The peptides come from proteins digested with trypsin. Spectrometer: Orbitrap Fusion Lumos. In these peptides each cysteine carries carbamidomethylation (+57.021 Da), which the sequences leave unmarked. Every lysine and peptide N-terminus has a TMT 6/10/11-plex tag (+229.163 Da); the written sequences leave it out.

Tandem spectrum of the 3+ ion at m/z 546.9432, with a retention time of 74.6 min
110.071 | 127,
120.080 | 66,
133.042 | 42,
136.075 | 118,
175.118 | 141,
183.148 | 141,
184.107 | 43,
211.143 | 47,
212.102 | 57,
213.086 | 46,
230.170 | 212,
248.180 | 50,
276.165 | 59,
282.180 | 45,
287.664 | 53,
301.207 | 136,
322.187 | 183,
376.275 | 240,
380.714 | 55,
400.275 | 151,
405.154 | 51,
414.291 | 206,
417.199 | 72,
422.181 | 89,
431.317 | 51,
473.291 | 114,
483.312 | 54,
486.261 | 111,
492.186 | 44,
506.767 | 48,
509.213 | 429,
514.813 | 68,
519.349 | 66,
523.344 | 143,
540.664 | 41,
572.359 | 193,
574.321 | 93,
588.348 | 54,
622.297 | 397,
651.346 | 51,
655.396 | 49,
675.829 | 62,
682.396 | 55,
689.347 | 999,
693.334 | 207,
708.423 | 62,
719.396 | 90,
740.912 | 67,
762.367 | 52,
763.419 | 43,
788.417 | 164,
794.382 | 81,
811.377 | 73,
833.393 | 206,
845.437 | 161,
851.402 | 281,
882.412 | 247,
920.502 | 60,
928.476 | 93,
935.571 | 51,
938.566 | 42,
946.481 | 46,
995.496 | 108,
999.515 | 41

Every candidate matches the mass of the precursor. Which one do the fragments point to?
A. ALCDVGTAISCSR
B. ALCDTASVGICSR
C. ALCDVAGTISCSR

Choice A (ALCDVGTAISCSR). For the b and y ions, the match counts are 14 for A, 6 for B and 10 for C.

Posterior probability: 99%
Annotated peaks: 133.042: imm(C(cam)); 175.118: y1; 230.170: intact tag; 301.207: b1; 405.154: y3-17; 414.291: b2; 417.199: y8-18^2; 422.181: y3; 492.186: y4-17; 509.213: y4; 574.321: b3; 622.297: y5; 689.347: b4; 693.334: y6; 788.417: b5; 794.382: y7; 833.393: y8-18; 845.437: b6; 851.402: y8; 928.476: b7-18; 946.481: b7; 999.515: b8-18